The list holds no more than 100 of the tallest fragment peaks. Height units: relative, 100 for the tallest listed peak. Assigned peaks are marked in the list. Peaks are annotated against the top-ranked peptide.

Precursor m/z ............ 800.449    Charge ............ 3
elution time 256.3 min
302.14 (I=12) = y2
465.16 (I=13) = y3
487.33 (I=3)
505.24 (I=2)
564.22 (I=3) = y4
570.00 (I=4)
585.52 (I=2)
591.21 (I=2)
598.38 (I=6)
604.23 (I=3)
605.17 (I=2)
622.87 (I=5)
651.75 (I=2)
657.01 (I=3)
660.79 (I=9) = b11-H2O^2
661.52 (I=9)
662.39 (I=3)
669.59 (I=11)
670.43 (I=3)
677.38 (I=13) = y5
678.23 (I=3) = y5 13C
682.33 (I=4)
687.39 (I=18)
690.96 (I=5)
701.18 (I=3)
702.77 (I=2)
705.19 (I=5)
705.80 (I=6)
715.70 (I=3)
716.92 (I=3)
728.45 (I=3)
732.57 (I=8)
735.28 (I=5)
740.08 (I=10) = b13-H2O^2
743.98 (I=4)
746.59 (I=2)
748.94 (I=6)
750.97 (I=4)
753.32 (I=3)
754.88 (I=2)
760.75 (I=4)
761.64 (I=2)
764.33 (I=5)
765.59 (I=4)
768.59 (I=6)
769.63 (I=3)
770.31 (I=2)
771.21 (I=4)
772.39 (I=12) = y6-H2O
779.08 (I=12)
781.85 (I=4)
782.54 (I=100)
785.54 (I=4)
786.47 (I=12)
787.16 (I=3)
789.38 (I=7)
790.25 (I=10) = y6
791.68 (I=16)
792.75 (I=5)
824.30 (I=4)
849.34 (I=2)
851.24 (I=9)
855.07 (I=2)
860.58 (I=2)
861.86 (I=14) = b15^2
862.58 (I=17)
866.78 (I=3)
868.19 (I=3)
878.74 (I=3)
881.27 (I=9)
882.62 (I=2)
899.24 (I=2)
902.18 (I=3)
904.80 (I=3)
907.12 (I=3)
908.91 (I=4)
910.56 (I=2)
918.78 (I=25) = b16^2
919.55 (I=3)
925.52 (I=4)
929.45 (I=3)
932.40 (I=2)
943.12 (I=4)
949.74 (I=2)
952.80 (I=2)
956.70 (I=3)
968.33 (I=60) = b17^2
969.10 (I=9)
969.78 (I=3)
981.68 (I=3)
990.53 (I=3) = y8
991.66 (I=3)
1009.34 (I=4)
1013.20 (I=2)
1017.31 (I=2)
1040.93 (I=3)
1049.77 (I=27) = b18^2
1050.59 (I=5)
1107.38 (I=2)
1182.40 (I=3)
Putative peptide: (tmt)-VNPVEIGAESLASLLIVYPW
ID confidence: strong, 90%
Modified residues: a TMT 6/10/11-plex tag on the N-terminus | Matched intensity: 31% | Observed mass: 2398.325 Da | Specificity: one end was not made by the enzyme

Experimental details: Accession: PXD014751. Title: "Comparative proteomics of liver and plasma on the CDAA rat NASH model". Species: Rattus norvegicus. Experimental condition: strain: Han Wistar (RjHan:WI); time: 12 weeks on diet; diet: CDAA and CSAA animals mixed in one TMT plex. The peptides come from proteins digested with trypsin. The instrument was Orbitrap Fusion Lumos, and the fragmentation method was CID. MS2 resolution: low (0.5 m/z tolerance).